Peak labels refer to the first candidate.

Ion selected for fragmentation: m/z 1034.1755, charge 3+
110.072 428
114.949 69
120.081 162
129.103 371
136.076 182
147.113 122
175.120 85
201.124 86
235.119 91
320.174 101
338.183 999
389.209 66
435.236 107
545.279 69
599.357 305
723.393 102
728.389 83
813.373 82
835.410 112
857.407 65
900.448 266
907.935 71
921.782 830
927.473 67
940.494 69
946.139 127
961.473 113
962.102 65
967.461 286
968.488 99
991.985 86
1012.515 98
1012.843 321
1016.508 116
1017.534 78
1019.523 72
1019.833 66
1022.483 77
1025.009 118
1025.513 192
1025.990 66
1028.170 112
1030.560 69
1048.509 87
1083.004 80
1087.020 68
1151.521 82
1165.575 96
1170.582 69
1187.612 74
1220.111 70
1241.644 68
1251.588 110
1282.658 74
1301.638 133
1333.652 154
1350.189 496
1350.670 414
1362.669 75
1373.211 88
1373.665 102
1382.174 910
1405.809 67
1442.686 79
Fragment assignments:
m/z 147.113: y1
m/z 389.209: y4
m/z 599.357: y6
m/z 728.389: y7
m/z 723.393: y13++
m/z 968.488: y17++
m/z 1025.990: y18++
m/z 1333.652: y23++
m/z 1382.174: y24++
m/z 921.782: y24+++
m/z 967.461: y25+++
m/z 201.124: b2
m/z 338.183: b3
m/z 435.236: b4
m/z 1251.588: b21++
m/z 129.103: y1-H2O
m/z 1301.638: y23-CH4SO++
m/z 1373.665: y24-NH3++
m/z 320.174: b3-H2O
m/z 1012.843: precursor-CH4SO+++
m/z 1028.170: precursor-H2O+++
m/z 235.119: int HP
m/z 110.072: Imm-H
m/z 120.081: Imm-F
m/z 136.076: Imm-Y
Peptide matches:
1) TVHPPLEEM(+15.99)DFVEDYARDLVEPLNGAK	highly likely
Mods: oxidation on M9; Calculated monoisotopic mass: 3099.4859 Da; Error: +6.0 ppm; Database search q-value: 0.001; Protein match: Methyl-coenzyme M reductase subunit gamma (mcrG, Q6LWZ6); Position in protein: 54-80; Protein's organism: Methanococcus maripaludis; Neutral mass: 3099.505 Da

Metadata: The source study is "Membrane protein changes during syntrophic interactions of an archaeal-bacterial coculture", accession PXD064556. The study covers Nitratidesulfovibrio vulgaris str. Hildenborough and Methanococcus maripaludis S2. The sample: treatment: monoculture; material: whole cells; medium: CCMA medium, anaerobic, 37 °C; time: stationary phase. Proteolysis was carried out with trypsin. Peptides were fragmented with HCD and the spectra were recorded on Orbitrap Exploris 480.